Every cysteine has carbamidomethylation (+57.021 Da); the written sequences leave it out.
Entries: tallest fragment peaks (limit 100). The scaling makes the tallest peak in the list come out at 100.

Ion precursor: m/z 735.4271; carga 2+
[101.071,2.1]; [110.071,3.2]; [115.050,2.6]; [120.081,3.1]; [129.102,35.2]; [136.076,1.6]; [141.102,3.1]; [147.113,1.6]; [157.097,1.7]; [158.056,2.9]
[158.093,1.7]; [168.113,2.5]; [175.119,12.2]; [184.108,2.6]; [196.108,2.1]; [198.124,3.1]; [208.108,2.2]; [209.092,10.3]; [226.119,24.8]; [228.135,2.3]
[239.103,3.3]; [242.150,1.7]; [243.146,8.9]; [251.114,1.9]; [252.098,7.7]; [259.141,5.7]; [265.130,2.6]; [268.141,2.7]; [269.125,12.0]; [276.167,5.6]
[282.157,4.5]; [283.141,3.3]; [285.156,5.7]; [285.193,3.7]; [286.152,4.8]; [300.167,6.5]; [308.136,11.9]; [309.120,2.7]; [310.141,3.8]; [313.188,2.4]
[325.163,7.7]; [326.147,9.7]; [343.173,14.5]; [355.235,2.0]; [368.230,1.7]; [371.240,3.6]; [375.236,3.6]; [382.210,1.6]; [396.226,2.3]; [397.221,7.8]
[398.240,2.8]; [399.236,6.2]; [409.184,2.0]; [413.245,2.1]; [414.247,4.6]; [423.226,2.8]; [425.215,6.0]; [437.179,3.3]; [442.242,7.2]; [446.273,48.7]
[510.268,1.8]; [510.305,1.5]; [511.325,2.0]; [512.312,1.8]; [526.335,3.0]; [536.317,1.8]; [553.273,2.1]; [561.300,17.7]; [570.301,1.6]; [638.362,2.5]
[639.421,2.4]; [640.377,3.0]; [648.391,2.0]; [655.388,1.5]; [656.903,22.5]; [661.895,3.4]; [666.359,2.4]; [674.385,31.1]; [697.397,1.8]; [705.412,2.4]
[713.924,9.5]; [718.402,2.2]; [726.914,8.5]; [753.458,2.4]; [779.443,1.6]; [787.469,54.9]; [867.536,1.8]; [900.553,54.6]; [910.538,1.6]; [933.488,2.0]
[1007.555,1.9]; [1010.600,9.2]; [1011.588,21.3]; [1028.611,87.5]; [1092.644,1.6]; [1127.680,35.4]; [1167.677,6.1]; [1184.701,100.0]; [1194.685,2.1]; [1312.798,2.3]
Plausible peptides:
  [+42.0106]-N[+0.9840]KGVQLLLDAVTR, 0.90
Modifications: acetylation on the N-terminus and deamidation on N1; Error: +10.0 ppm; Bonds covered: 12 of 12
Peak assignments: {"1184.701": "y11", "1028.611": "y9", "787.469": "y7", "900.553": "y8", "446.273": "y4", "1127.680": "y10", "129.102": "internal GV-CO", "674.385": "y6", "656.903": "y12 2+", "1011.588": "y9-NH3", "561.300": "y5", "175.119": "y1", "1010.600": "y9-H2O", "726.914": "precursor-NH3 2+", "1167.677": "y11-NH3", "285.156": "internal GVQ", "259.141": "y2-NH3", "276.167": "y2", "285.193": "internal KGV", "375.236": "y3", "398.240": "internal GVQL", "1312.798": "y12", "228.135": "internal VQ", "413.245": "internal LLDA", "1194.685": "b11", "101.071": "Q immonium", "355.235": "internal QLL", "648.391": "y12-NH3 2+", "242.150": "internal QL", "157.097": "internal GV", "158.093": "y1-NH3"}

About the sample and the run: Sample source (organism): Borreliella burgdorferi. Sample details: run type: fraction series; strain: B31-5A4; extract: total proteome, high pH reversed-phase fractionation; fraction: fraction 13.